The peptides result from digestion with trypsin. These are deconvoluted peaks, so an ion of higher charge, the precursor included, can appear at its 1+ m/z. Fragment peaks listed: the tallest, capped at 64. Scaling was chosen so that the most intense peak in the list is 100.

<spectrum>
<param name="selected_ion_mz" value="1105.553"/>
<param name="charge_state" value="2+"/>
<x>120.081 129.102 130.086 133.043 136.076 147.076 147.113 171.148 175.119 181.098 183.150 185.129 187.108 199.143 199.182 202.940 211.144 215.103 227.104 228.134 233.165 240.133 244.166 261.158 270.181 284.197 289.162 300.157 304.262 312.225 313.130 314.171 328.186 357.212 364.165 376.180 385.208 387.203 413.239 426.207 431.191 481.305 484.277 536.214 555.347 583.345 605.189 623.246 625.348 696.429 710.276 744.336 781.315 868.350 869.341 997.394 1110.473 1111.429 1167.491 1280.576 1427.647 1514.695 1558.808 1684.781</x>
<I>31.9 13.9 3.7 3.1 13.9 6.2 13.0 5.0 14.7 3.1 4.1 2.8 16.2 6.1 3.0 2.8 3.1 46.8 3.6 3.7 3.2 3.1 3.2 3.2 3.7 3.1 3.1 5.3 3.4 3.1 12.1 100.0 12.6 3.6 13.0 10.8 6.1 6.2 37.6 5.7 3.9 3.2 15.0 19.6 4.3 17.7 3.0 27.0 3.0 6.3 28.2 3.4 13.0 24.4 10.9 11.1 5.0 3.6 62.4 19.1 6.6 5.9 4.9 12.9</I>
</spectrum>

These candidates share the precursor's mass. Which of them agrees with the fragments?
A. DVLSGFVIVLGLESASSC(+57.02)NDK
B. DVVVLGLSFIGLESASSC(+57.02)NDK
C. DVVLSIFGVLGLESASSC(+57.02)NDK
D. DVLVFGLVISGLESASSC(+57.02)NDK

Pick B, DVVVLGLSFIGLESASSC(+57.02)NDK. Ion types: b and y; matched: 13 for A, 18 for B, 13 for C and 12 for D.

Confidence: 0.99
Fragment assignments:
120.08,imm F
129.10,y1-H2O
130.09,y1-NH3
133.04,imm C(cam)
147.11,y1
171.15,int VV-CO
187.11,a2
199.14,int VV
215.10,b2
233.17,int FI-CO
261.16,int FI
270.18,int VLG
284.20,int LGL
300.16,int GLE
314.17,b3
376.18,y3
413.24,b4
536.21,y4
555.35,a6
583.35,b6
623.25,y5
696.43,b7
710.28,y6
781.32,y7
868.35,y8
997.39,y9
1110.47,y10
1167.49,y11
1280.58,y12
1427.65,y13
1684.78,y16